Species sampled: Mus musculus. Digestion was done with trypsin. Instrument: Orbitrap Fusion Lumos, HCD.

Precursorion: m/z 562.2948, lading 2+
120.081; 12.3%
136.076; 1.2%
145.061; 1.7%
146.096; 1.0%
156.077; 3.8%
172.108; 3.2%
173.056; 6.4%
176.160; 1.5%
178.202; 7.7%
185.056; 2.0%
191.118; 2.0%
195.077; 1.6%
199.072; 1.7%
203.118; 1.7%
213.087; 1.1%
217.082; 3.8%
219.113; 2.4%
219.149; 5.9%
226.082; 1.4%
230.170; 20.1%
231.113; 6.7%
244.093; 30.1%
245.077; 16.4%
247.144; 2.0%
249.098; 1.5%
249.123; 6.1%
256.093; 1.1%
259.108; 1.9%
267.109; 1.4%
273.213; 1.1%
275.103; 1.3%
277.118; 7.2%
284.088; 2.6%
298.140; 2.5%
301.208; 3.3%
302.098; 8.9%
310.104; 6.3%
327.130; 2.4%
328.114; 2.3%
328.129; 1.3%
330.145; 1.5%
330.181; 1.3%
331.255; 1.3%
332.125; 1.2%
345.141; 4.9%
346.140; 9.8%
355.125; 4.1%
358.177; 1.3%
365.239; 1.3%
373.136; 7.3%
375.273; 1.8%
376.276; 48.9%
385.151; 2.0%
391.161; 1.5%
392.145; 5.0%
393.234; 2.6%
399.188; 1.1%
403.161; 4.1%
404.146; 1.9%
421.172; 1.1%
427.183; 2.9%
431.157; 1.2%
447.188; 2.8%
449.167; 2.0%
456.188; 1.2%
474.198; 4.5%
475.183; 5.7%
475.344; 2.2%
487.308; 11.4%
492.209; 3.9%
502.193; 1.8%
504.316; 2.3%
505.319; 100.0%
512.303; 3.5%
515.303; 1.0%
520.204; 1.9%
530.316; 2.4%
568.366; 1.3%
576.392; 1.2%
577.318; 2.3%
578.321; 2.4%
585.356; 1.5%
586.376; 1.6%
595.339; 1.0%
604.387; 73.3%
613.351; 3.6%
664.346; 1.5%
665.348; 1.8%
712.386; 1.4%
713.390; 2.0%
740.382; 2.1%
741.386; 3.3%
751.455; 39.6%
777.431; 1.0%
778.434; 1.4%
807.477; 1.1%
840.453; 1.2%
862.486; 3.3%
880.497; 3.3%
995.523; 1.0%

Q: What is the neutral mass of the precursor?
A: Using (m/z − 1.00728) × 2, the mass is 1122.575 Da.

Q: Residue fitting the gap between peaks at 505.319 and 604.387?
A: Spacing 99.068 -> valine (V), residue mass 99.068.

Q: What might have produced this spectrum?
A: {"AGDEFVEK[TMT6plex]": "99%"}

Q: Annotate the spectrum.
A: y2 (505.319), y3 (604.387), y1 (376.276), y4 (751.455), b3 (244.093), whole tag (230.170), int DE (245.077), immonium F (120.081), y2-H2O (487.308), int GDE (302.098), b4 (373.136), int EF (277.118), int GD (173.056), int EF-CO (249.123), int FV-CO (219.149), int DEF (392.145), a4 (345.141), b4-H2O (355.125), a5 (492.209), int DE-CO (217.082), y5-H2O (862.486), y5 (880.497), int GDE-H2O (284.088), int GDEF (449.167), int FV (247.144), b5 (520.204), int EF-H2O (259.108), b5-H2O (502.193), int GD-CO (145.061), y3-H2O (586.376), b3-H2O (226.082), y6 (995.523)

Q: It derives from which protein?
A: Hydroxyacyl-coenzyme A dehydrogenase, mitochondrial (Hadh, Q61425), residues 88 to 95.

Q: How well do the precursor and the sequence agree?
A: The calculated m/z equals 562.2953; accordingly, the error equals -0.8 ppm.